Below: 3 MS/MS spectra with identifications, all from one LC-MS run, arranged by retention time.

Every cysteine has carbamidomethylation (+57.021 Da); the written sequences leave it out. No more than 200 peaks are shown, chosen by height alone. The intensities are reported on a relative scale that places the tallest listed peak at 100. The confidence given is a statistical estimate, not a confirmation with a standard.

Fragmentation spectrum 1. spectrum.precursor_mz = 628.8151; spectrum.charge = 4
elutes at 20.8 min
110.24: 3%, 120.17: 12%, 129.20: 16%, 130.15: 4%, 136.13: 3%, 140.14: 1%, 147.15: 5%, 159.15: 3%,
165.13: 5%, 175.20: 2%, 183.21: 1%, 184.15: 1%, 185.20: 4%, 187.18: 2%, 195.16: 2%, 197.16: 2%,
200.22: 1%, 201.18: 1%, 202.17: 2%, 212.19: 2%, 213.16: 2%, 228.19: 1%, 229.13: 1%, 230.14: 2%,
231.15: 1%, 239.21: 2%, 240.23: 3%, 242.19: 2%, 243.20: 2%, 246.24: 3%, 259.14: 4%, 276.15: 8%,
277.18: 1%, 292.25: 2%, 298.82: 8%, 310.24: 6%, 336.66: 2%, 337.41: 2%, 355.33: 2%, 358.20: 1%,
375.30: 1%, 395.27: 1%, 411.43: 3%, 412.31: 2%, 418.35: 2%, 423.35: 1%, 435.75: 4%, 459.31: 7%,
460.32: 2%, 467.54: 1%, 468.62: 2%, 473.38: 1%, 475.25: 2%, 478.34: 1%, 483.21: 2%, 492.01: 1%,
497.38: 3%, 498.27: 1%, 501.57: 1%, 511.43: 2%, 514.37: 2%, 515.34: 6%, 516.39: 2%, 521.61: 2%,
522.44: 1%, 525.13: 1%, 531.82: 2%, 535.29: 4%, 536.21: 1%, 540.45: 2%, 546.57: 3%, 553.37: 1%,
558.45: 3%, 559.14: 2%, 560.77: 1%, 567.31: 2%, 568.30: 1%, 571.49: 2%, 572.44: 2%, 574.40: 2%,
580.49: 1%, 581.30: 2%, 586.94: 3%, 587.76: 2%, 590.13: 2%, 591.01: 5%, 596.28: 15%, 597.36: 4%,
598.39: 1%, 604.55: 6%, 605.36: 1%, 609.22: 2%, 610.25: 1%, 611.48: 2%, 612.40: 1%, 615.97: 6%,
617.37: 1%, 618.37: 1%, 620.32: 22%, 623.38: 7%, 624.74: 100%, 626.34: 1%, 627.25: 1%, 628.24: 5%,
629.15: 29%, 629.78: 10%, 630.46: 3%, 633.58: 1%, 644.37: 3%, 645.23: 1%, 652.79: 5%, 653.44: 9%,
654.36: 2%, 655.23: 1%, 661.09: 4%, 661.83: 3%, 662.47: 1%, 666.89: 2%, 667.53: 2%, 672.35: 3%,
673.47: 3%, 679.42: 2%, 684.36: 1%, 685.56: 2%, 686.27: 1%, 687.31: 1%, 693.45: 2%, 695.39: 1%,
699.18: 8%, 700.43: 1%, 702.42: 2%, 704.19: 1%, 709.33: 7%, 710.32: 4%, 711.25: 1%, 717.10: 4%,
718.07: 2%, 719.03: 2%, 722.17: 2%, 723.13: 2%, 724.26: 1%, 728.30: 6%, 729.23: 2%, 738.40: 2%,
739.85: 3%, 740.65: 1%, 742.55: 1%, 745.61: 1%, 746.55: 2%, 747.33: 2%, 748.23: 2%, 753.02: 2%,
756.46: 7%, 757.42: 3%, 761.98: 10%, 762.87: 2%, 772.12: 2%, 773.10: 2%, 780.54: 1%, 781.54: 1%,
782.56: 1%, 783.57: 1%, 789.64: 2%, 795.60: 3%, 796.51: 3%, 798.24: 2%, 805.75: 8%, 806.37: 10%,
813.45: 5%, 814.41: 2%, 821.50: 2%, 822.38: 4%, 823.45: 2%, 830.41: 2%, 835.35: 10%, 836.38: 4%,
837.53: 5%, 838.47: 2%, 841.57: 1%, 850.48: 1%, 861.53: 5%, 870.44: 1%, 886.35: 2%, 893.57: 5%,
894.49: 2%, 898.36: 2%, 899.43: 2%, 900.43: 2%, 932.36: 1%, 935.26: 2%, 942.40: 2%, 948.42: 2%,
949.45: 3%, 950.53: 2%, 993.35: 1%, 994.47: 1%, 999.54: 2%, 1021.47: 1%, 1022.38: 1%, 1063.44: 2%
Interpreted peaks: 147.15: y1 +K; 535.29: y5; 672.35: y6 +H; 835.35: y7 +Y; 515.34: b4; 949.45: b8; 653.44: b11 2+ +KID; 129.20: b2 2+ or y1-H2O; 596.28: b10 2+ or y11-NH3 2+; 120.17: imm. F; 136.13: imm. Y; 516.39: b4 iso1; 536.21: y5 iso1; 836.38: y7 iso1; 950.53: b8 iso1
Possible sequences:
* QKEETEGFKIDTLGTYHGMSLK	near certain, 99%
PTMs: none | Monoisotopic mass: 2511.2315 Da | Share of listed intensity explained: 13% | Taxon: Drosophila melanogaster | Order taken from the database: Q1-E4, T5-F8, K9-D11, T12-T15, G18-L21

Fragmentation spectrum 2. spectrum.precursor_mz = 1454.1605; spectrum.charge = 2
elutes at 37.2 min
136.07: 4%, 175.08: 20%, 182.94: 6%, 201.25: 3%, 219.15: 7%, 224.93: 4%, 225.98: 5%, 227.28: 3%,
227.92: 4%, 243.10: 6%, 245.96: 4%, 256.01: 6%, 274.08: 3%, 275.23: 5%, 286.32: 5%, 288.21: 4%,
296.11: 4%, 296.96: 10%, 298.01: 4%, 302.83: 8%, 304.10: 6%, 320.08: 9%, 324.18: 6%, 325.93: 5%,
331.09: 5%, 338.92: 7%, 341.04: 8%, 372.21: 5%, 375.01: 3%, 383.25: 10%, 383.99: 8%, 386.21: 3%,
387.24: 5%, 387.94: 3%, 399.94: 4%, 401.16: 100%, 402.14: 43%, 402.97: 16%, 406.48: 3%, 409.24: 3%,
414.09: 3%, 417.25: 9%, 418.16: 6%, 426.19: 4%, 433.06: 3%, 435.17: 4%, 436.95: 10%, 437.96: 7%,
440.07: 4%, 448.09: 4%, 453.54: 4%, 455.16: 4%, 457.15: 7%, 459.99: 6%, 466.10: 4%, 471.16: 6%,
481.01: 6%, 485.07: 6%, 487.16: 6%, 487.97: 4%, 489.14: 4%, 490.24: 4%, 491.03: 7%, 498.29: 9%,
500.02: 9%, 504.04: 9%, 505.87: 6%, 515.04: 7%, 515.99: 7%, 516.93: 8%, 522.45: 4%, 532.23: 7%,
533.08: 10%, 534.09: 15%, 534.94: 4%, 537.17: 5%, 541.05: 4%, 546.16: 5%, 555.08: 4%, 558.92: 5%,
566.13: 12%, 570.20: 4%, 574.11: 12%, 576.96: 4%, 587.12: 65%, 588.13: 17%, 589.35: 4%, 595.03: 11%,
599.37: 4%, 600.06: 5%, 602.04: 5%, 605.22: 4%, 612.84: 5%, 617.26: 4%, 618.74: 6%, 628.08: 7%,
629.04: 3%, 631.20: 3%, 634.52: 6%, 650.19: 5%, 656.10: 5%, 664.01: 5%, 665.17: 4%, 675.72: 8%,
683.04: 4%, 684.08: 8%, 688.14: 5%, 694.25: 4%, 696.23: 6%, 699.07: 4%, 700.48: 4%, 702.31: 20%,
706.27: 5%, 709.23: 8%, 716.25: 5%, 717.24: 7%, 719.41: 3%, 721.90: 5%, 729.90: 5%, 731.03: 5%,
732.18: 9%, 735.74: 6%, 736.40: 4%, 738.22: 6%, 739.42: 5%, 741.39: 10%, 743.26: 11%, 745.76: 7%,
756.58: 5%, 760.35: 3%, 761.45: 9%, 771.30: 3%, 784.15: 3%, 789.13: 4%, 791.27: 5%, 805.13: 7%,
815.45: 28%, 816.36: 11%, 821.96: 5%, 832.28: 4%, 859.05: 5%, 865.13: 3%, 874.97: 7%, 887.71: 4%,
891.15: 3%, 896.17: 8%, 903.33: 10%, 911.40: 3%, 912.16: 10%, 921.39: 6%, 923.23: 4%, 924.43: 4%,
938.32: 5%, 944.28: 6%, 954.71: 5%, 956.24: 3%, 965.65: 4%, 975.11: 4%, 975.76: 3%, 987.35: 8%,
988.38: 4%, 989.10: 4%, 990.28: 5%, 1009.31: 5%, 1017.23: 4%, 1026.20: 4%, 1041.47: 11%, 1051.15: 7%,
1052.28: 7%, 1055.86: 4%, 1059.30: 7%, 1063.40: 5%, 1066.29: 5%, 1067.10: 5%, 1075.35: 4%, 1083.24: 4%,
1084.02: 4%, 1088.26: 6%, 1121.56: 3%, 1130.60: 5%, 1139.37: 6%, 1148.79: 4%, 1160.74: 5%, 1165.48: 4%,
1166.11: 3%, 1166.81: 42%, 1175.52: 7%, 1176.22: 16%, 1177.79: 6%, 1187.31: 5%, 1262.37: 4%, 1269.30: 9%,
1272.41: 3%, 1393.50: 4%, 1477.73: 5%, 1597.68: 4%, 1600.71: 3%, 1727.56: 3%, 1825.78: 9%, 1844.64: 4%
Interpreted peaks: 175.08: y1 +R; 304.10: y2 +E; 401.16: y3 +P; 500.02: y4 +V; 587.12: y5 +S; 702.31: y6 +D; 815.45: y7 +L; 987.35: y9 +GD; 1175.52: y11 +ST; 245.96: b2 +MN; 533.08: b5 +MGV; 760.35: b7 +LN; 383.25: y3-H2O; 417.25: b4-NH3; 743.26: b7-NH3; 903.33: b8-NH3; 1066.29: b9-NH3; 1165.48: b10-NH3; 732.18: a7; 136.07: imm. Y; 588.13: y5 iso1; 816.36: y7 iso1; 988.38: y9 iso1
Possible sequences:
* MNMGVLNCYVNFAAFSTGDLDSVPER	very likely, 90%
PTMs: only the fixed ones | Monoisotopic mass: 2906.3037 Da | Share of listed intensity explained: 26% | Taxon: Drosophila melanogaster | Order taken from the database: M1-N2, M3-V5, L6-N7, C8-F15, S16-T17, G18-D19

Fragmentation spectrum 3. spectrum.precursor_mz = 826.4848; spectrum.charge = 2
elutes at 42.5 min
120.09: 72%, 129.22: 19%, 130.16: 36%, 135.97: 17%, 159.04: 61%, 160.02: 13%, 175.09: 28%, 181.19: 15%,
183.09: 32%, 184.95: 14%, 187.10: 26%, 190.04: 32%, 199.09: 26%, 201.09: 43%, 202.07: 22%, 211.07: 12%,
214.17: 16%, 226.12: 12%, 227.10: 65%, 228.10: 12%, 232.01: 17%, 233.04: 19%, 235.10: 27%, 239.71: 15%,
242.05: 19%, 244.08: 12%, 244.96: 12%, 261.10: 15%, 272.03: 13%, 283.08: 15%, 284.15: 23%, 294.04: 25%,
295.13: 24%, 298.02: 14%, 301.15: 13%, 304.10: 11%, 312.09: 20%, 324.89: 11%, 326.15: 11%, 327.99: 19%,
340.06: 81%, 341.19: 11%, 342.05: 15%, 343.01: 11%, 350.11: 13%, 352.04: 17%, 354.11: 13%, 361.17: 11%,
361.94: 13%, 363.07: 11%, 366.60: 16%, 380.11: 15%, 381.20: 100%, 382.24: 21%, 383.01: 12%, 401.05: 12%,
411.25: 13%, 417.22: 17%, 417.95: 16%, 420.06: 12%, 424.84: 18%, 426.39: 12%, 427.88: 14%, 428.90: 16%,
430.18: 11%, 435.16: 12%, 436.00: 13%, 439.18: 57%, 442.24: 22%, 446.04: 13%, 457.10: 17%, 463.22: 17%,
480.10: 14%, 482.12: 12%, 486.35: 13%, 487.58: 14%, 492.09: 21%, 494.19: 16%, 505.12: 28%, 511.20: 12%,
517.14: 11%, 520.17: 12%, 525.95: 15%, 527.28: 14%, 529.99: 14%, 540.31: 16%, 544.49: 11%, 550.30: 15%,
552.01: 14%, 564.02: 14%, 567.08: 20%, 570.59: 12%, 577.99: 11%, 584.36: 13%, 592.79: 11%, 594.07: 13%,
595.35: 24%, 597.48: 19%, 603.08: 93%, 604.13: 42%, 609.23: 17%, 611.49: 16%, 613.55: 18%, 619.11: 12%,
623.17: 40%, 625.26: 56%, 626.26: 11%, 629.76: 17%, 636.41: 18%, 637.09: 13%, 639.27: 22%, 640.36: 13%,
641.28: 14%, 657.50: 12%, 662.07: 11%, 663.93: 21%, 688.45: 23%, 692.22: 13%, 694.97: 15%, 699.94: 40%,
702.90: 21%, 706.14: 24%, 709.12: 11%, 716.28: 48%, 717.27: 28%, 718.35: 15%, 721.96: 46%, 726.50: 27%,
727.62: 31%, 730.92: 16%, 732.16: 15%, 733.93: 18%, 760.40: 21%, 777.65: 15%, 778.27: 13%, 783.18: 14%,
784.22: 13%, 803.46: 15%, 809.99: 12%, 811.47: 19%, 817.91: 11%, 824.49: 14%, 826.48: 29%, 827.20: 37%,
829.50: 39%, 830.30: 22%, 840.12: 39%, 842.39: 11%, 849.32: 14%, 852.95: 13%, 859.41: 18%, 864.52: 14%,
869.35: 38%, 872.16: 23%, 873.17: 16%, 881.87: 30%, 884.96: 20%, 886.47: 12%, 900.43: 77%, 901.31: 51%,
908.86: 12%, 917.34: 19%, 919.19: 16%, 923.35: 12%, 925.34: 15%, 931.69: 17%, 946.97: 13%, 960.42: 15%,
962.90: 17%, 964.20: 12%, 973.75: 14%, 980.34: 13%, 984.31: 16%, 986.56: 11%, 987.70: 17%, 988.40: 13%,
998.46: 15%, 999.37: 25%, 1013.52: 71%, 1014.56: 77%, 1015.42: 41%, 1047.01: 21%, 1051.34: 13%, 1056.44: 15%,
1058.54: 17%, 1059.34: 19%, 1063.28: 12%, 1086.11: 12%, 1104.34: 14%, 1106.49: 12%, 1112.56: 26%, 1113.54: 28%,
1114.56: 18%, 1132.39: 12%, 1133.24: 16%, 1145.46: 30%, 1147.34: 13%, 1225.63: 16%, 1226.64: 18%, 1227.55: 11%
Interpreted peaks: 175.09: y1 +R; 304.10: y2 +E; 417.22: y3 +L; 716.28: y6 +LGE; 829.50: y7 +I; 900.43: y8 +A; 1013.52: y9 +L; 1112.56: y10 +V; 1225.63: y11 +L; 201.09: b2 +LS; 298.02: b3 +P; 540.31: b5 +EL; 639.27: b6 +V; 183.09: b2-H2O; 717.27: y6 iso1; 901.31: y8 iso1
Possible sequences:
* LSPELVLAILGELER	near certain, 99%
PTMs: none | Monoisotopic mass: 1650.9556 Da | Share of listed intensity explained: 13% | Taxon: Drosophila melanogaster | Order taken from the database: L1-S2, L10-E12

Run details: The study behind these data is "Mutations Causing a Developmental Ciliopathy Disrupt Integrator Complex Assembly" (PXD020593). Species in the dataset: Drosophila melanogaster and Homo sapiens. Experimental condition: strain: S2. The enzyme used for digestion was trypsin. Instrument used: Orbitrap Fusion. Expect fragment mass errors of up to 0.5 m/z.